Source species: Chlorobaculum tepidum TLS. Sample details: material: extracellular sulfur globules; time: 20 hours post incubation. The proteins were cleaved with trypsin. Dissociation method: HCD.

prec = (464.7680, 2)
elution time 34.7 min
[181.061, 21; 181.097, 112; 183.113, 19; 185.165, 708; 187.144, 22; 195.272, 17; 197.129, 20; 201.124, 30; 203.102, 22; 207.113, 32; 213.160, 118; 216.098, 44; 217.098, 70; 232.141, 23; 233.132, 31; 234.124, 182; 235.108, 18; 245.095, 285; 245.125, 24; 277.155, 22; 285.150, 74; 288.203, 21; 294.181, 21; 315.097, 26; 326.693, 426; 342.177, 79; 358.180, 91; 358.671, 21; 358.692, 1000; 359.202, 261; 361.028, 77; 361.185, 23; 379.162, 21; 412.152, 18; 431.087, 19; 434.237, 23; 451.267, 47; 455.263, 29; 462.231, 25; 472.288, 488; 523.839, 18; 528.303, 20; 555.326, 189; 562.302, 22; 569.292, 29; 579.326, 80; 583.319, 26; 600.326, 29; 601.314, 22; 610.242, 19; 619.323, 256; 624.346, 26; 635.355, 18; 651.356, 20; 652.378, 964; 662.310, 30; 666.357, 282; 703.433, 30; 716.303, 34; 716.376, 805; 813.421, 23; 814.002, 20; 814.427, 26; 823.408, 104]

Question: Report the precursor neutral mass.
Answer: Take the m/z, subtract 1.00728, multiply what remains by 2, and you get 927.521 Da.

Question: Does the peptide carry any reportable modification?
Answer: The answer is yes: oxidation on M4.

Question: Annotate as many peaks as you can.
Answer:
* 185.165 = a2
* 213.160 = b2
* 245.095 = int PM[Oxidation]
* 245.125 = y2-NH3
* 326.693 = y6-CH4SO 2+
* 342.177 = y3-NH3
* 358.180 = int IPM[Oxidation]
* 358.692 = y6 2+
* 359.202 = y3
* 455.263 = y4-NH3
* 472.288 = y4
* 555.326 = y5-CH4SO
* 601.314 = y5-H2O
* 619.323 = y5
* 652.378 = y6-CH4SO
* 716.376 = y6

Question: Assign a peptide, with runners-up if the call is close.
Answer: VIPM[Oxidation]LPSR (prob. 0.99)

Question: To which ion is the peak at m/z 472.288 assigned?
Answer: m/z: 472.288 | Ion: y4 | Description: the last 4 residues (LPSR), charge 1+

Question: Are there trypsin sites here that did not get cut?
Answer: Count: 0.

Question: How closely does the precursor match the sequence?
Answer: Theoretical m/z 464.7679; mass error +0.3 ppm.